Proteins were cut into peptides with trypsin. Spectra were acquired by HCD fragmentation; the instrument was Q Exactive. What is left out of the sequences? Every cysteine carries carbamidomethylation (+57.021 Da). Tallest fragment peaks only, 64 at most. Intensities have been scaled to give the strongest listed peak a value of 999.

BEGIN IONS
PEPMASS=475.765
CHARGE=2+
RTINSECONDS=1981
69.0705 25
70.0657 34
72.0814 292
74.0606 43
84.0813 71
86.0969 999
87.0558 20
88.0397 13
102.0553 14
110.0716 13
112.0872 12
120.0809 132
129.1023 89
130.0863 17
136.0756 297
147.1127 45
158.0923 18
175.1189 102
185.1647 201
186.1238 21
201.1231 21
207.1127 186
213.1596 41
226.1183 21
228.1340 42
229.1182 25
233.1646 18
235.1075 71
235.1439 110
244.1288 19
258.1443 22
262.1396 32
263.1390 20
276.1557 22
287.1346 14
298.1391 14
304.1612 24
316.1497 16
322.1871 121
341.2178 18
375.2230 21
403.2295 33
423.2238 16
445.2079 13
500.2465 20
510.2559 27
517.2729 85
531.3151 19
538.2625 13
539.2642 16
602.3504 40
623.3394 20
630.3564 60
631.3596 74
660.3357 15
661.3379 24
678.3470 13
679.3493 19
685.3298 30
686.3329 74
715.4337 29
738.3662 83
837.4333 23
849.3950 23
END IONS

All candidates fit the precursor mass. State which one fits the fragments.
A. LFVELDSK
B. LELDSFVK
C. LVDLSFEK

LVDLSFEK, choice C. Matches among the b and y ions: 3 for A, 2 for B and 8 for C.

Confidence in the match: firm, 99%
Ion assignments:
| m/z | ion |
|---|---|
| 86.0969 | immonium L/I |
| 72.0814 | immonium V |
| 185.1647 | a2 |
| 207.1127 | internal SF-CO |
| 120.0809 | immonium F |
| 129.1023 | y1-H2O |
| 738.3662 | y6 |
| 84.0813 | immonium K-NH3 |
| 235.1075 | internal SF |
| 147.1127 | y1 |
| 213.1596 | b2 |
| 510.2559 | y4 |
| 229.1182 | internal DL |
| 837.4333 | y7 |
| 258.1443 | y2-H2O |
| 276.1557 | y2 |
| 201.1231 | internal LS |
| 623.3394 | y5 |
| 130.0863 | y1-NH3 |
| 316.1497 | internal DLS |
| 423.2238 | y3 |
| 102.0553 | immonium E |
| 298.1391 | internal DLS-H2O |
| 88.0397 | immonium D |
Likely co-fragmented peptide: DKIGYTILNVER, charge 3, m/z 474.27; its peaks: y1 175.1189, b2 244.1288, y2 304.1612, y3 403.2295, y4 517.2729, y5 630.3564, b6 678.3470